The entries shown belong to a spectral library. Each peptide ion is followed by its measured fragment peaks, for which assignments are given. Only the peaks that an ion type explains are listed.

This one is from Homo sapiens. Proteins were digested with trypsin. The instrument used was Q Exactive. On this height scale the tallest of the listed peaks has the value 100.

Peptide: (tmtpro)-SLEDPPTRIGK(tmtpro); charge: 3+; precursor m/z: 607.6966
392.244 3 b1
508.347 3 y2
536.844 22 y7^2
621.425 2 y3
634.372 3 b3
749.399 100 b4
P(correct): 0.98

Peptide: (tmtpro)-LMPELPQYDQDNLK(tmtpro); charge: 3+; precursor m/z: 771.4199
305.212 6 cleaved tag
418.297 20 b1
451.321 48 y1
504.207 9 PQYD internal
549.338 41 b2
564.408 14 y2
632.268 6 PQYDQ internal
678.445 18 y3
775.431 58 b4
793.470 15 y4
860.517 9 a5
888.516 100 b5
904.504 14 y5-17
1113.619 13 b7
1199.619 17 y7
P(correct): 0.99

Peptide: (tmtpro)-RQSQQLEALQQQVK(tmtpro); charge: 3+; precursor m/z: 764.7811
305.214 8 cleaved tag
451.319 100 y1
461.314 3 b1
466.763 4 b5^2
523.306 2 b6^2
550.387 66 y2
587.827 17 b7^2
623.346 23 b8^2
661.418 15 y3-17
678.445 40 y3
679.888 7 b9^2
743.917 13 b10^2
789.476 21 y4-17
806.504 46 y4
807.945 16 b11^2
871.974 12 b12^2
917.537 21 y5-17
921.506 7 b13^2
932.521 9 b5
934.562 28 y5
1045.612 13 b6
1047.647 6 y6
1174.648 33 b7
1217.686 12 a8
1245.688 25 b8
1330.772 12 a9
1358.769 42 b9
1486.821 27 b10
P(correct): 0.99

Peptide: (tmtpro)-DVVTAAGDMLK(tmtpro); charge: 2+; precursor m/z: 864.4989
305.214 20 cleaved tag
420.241 72 b1
451.320 64 y1
491.315 14 a2
519.309 57 b2
564.402 21 y2
618.378 60 b3
695.445 76 y3
719.425 41 b4
772.452 24 b5-18
790.461 31 b5
861.500 46 b6
867.489 33 y5
938.530 50 y6
1033.548 100 b8
1164.580 38 b9
1209.681 66 y9
1277.668 64 b10
P(correct): 0.99

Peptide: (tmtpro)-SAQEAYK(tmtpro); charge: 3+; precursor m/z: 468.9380
305.214 30 cleaved tag
392.246 17 b1
451.318 100 y1
463.283 57 b2
563.346 9 a3
591.341 54 b3
614.382 82 y2
720.385 42 b4
791.423 17 b5
P(correct): 0.99

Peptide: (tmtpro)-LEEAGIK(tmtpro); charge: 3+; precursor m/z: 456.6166
305.213 10 cleaved tag
390.302 8 a1
418.297 47 b1
451.318 100 y1
564.402 29 y2
676.381 32 b3
804.439 43 b5
P(correct): 0.99